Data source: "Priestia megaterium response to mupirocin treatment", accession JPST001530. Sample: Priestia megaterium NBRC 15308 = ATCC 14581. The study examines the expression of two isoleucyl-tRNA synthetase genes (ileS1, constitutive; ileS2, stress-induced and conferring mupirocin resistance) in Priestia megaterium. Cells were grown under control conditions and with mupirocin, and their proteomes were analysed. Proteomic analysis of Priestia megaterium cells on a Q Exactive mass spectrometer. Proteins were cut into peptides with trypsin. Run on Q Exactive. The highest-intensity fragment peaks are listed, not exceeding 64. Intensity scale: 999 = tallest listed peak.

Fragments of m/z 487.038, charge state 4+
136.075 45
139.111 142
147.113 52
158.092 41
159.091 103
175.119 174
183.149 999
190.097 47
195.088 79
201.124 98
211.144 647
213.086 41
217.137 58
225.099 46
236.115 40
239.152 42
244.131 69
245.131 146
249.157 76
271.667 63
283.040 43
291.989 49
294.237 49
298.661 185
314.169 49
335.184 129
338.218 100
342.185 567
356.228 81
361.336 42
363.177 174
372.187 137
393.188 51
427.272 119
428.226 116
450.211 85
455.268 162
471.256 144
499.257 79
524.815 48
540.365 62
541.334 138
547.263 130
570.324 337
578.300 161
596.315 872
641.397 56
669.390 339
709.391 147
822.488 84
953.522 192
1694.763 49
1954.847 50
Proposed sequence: GAKDVVVIPIMLLPAGHSK - 0.99
Elemental formula: C89H153N23O23S; Calculated monoisotopic mass: 1944.1230 Da; Matched intensity: 50%; Bonds covered: 11 of 18; Organism: Priestia megaterium; Measured neutral mass: 1944.123 Da; Stretches of unproven order: G1-D4, I8-I10, G16-S18
Assigned peaks: y1 (147.113) | y4 (428.226) | y5 (499.257) | y6 (596.315) | y6++ (298.661) | y7 (709.391) | y8 (822.488) | y9 (953.522) | b4 (372.187) | b5 (471.256) | b6 (570.324) | b7 (669.390) | y6-H2O (578.300) | b3-H2O (239.152) | a7 (641.397) | int DVV (314.169) | int PIM (342.185) | int PAGH (363.177) | int PAGHS (450.211) | int IPIM (455.268)